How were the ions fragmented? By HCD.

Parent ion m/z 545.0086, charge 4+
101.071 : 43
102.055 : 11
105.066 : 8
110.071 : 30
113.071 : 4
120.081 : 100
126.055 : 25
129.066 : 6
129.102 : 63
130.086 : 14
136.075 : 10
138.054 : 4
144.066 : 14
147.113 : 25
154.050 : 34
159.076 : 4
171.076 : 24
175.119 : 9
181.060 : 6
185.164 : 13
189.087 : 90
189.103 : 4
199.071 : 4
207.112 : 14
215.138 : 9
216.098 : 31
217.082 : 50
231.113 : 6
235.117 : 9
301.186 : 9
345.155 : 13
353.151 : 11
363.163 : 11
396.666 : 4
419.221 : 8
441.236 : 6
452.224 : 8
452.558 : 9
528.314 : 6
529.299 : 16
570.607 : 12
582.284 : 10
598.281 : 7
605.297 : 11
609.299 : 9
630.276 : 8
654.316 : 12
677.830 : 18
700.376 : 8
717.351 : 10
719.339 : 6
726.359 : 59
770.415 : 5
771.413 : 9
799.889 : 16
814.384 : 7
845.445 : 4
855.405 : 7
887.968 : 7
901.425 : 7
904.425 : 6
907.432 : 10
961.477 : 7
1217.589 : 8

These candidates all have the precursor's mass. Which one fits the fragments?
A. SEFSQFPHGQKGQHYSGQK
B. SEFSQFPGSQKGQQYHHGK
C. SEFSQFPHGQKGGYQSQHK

A: SEFSQFPHGQKGQHYSGQK. Matched b and y ions: 15 for A, 9 for B and 12 for C.

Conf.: 99%
Peaks accounted for:
| m/z | ion |
|---|---|
| 101.071 | imm. Q |
| 102.055 | imm. E |
| 110.071 | imm. H |
| 120.081 | imm. F |
| 129.102 | y1-H2O |
| 130.086 | y1-NH3 |
| 136.075 | imm. Y |
| 147.113 | y1 |
| 189.087 | a2 |
| 199.071 | b2-H2O |
| 216.098 | SQ internal |
| 217.082 | b2 |
| 235.117 | PH internal |
| 345.155 | FSQ-H2O internal |
| 363.163 | FSQ internal |
| 419.221 | y4 |
| 452.224 | y12 3+ |
| 452.558 | y12 3+ 13C |
| 582.284 | y5 |
| 605.297 | y16 3+ |
| 609.299 | y11 2+ |
| 654.316 | y17 3+ |
| 677.830 | y12 2+ |
| 717.351 | y13-H2O 2+ |
| 719.339 | y6 |
| 726.359 | y13 2+ |
| 799.889 | y14 2+ |
| 855.405 | y15-NH3 2+ |
| 904.425 | y8 |
| 907.432 | y16 2+ |
| 1217.589 | y11 |